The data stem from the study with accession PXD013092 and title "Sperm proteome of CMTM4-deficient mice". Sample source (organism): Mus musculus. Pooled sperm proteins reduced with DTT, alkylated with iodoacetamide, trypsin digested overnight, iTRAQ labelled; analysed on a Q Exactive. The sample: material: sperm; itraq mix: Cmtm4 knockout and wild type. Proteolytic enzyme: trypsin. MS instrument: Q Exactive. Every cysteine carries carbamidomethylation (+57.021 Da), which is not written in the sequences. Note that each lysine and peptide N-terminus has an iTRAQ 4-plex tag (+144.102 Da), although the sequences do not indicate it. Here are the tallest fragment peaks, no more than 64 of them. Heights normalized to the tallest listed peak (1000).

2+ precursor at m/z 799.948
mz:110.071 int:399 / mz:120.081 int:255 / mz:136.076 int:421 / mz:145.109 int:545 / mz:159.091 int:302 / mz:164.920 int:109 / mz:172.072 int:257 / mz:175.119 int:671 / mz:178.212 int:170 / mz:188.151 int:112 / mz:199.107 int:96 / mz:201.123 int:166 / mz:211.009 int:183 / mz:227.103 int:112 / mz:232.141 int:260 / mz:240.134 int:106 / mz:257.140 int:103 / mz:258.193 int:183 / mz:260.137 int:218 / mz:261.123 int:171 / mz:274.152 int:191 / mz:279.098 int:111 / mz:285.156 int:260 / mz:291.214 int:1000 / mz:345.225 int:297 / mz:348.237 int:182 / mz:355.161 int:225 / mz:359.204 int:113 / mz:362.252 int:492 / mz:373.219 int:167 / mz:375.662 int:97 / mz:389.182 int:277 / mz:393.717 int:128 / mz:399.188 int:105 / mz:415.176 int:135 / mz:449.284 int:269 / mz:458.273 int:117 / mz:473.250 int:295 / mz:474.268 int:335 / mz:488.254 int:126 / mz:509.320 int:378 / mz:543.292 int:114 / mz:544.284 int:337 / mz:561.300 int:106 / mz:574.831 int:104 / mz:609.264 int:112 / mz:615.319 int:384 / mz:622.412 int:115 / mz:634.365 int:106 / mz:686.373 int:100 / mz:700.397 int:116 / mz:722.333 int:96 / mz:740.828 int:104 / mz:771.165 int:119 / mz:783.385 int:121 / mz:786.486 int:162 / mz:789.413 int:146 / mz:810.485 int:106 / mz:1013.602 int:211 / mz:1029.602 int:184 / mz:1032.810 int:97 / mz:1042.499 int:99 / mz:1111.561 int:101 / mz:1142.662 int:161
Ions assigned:
  291.214 y1
  362.252 y2
  509.320 y3
  810.485 y6
  232.141 b1
  345.225 b2
  474.268 b3
  561.300 b4
  789.413 b6
  543.292 b4-H2O
  120.081 F immonium
  145.109 cleaved tag
Peptide call: SLESLDTSLFAK
Probability: 0.99
PTMs: only the fixed ones
Theoretical neutral mass: 1597.8807 Da
Share of listed intensity explained: 30%
Bond coverage: 8 of 11
Species: Mus musculus